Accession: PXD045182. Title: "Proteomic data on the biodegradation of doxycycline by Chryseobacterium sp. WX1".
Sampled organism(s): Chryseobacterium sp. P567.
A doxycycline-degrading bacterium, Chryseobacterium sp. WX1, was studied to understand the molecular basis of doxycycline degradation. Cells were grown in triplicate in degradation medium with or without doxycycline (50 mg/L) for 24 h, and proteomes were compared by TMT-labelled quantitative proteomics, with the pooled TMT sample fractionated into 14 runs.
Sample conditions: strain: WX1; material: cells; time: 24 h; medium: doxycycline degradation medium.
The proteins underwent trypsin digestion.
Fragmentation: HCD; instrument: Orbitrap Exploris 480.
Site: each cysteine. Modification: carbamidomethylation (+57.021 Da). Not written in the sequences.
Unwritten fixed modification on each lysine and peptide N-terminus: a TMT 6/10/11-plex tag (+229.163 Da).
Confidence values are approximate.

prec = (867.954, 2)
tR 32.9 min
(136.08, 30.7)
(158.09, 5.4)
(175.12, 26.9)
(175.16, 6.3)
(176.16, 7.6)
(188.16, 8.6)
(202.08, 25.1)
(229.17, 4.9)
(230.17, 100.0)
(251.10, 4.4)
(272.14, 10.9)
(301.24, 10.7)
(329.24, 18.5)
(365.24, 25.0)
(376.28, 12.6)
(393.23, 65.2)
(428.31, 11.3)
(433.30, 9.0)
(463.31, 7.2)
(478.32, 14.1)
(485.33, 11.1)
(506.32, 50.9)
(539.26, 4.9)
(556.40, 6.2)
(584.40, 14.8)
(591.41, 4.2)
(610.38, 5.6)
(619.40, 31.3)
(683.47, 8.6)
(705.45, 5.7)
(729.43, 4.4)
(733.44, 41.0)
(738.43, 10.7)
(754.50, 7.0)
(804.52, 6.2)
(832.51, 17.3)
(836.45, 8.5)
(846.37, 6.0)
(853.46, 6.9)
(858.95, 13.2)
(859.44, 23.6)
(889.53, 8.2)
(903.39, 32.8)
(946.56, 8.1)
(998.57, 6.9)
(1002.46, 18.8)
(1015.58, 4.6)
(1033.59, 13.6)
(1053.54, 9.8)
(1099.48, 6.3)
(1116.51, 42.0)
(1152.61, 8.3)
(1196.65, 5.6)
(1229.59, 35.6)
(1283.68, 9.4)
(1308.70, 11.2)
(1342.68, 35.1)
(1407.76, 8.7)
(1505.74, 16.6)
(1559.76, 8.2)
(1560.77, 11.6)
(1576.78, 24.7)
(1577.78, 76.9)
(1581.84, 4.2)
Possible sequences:
#1 YLLNVGGSYSYNR | 0.99
Modified residues: only the fixed ones
Monoisotopic mass: 1733.8940 Da
Intensity explained: 64%
Source protein: TonB-dependent receptor (EG352_15035, A0AAD1DX62)
Order not fixed by the main ion series: Y11-N12
Assigned peaks:
(136.08, 30.7) "imm. Y"
(158.09, 5.4) "y1-NH3"
(175.12, 26.9) "y1"
(175.16, 6.3) "unknown"
(176.16, 7.6) "unknown"
(188.16, 8.6) "unknown"
(202.08, 25.1) "unknown"
(229.17, 4.9) "unknown"
(230.17, 100.0) "whole tag"
(251.10, 4.4) "internal SY"
(272.14, 10.9) "y2-NH3"
(301.24, 10.7) "unknown"
(329.24, 18.5) "unknown"
(365.24, 25.0) "a1"
(376.28, 12.6) "unknown"
(393.23, 65.2) "b1"
(428.31, 11.3) "unknown"
(433.30, 9.0) "unknown"
(463.31, 7.2) "unknown"
(478.32, 14.1) "a2"
(485.33, 11.1) "unknown"
(506.32, 50.9) "b2"
(539.26, 4.9) "y4"
(556.40, 6.2) "unknown"
(584.40, 14.8) "unknown"
(591.41, 4.2) "a3"
(610.38, 5.6) "unknown"
(619.40, 31.3) "b3"
(683.47, 8.6) "unknown"
(705.45, 5.7) "a4"
(729.43, 4.4) "unknown"
(733.44, 41.0) "b4"
(738.43, 10.7) "unknown"
(754.50, 7.0) "unknown"
(804.52, 6.2) "a5"
(832.51, 17.3) "b5"
(836.45, 8.5) "unknown"
(846.37, 6.0) "y7"
(853.46, 6.9) "unknown"
(858.95, 13.2) "prec-H2O 2+"
(859.44, 23.6) "prec-NH3 2+"
(889.53, 8.2) "b6"
(903.39, 32.8) "y8"
(946.56, 8.1) "b7"
(998.57, 6.9) "unknown"
(1002.46, 18.8) "y9"
(1015.58, 4.6) "b8-H2O"
(1033.59, 13.6) "b8"
(1053.54, 9.8) "unknown"
(1099.48, 6.3) "y10-NH3"
(1116.51, 42.0) "y10"
(1152.61, 8.3) "unknown"
(1196.65, 5.6) "b9"
(1229.59, 35.6) "y11"
(1283.68, 9.4) "b10"
(1308.70, 11.2) "unknown"
(1342.68, 35.1) "y12"
(1407.76, 8.7) "unknown"
(1505.74, 16.6) "unknown"
(1559.76, 8.2) "unknown"
(1560.77, 11.6) "unknown"
(1576.78, 24.7) "unknown"
(1577.78, 76.9) "unknown"
(1581.84, 4.2) "unknown"